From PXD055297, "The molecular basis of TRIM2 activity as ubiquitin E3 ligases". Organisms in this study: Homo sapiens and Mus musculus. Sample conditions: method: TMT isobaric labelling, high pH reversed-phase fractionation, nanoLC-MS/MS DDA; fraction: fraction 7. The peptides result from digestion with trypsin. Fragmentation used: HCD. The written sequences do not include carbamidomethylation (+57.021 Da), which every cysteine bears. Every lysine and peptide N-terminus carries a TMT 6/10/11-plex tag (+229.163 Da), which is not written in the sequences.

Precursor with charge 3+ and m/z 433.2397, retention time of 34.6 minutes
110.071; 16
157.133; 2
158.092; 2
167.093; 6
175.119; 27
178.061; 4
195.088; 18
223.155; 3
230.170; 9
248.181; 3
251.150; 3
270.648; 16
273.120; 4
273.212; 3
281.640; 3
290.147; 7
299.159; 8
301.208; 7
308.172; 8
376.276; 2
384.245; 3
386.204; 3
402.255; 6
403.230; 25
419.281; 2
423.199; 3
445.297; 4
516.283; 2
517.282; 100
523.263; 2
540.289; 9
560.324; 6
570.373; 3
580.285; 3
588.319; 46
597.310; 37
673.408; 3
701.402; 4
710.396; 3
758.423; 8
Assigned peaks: 517.282: b3 | 588.319: b4 | 597.310: y5 | 175.119: y1 | 403.230: y3 | 195.088: internal-GH | 110.071: immonium H | 270.648: y4^2+ | 230.170: intact tag | 540.289: y4 | 308.172: internal-IGH | 299.159: y5^2+ | 758.423: b6 | 290.147: y2 | 301.208: b1 | 167.093: internal-GH-CO | 560.324: a4 | 402.255: b2 | 701.402: b5 | 273.120: y2-NH3 | 251.150: internal-HL | 273.212: a1 | 223.155: internal-HL-CO | 423.199: internal-GHLD | 710.396: y6 | 386.204: y3-NH3 | 580.285: y5-NH3 | 384.245: b2-H2O | 673.408: a5 | 158.092: y1-NH3 | 523.263: y4-NH3
Matches:
* ATDAIGHLDR [99%]
Calculated monoisotopic mass: 1296.6989 Da; Error: -1.3 ppm; Precursor neutral mass: 1296.697 Da; Residues the ladder does not order: none